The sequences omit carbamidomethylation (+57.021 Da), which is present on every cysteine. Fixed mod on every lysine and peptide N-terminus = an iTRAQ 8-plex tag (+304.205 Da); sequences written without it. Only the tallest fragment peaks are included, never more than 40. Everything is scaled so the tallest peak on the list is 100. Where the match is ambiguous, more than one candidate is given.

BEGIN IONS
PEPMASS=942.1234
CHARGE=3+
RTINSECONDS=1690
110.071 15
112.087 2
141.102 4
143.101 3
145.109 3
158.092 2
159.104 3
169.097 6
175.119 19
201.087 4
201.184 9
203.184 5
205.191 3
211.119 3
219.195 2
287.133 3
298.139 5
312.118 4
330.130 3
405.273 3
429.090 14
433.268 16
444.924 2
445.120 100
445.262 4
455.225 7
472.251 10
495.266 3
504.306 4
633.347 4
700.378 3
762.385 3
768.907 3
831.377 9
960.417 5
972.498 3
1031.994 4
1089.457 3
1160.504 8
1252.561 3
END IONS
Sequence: QAEEARLPAEHQAEEACQPAER (prob. 99%)
Matched intensity: 50% | Backbone bonds with an ion: 13 of 21 | Residues whose order the peaks leave open: A5-R6, L7-E10, A16-Q18, P19-E21
Interpreted peaks:
* 110.071 = imm H
* 112.087 = imm R-NH3
* 141.102 = PA-CO internal
* 158.092 = y1-NH3+
* 169.097 = PA internal
* 175.119 = y1+
* 201.087 = AE internal
* 287.133 = y2-NH3+
* 298.139 = PAE internal
* 312.118 = AEE-H2O internal
* 330.130 = AEE internal
* 405.273 = a1+
* 433.268 = b1+
* 455.225 = y4-NH3+
* 472.251 = y4+
* 495.266 = b6++
* 504.306 = b2+
* 633.347 = b3+
* 700.378 = b10++
* 762.385 = b4+
* 768.907 = b11++
* 831.377 = y7+
* 960.417 = y8+
* 972.498 = b6-NH3+
* 1031.994 = y18++
* 1089.457 = y9+
* 1160.504 = y10+

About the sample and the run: The sample comes from Rattus rattus. Cleaved with trypsin. Instrument and fragmentation method: LTQ Orbitrap Velos, HCD.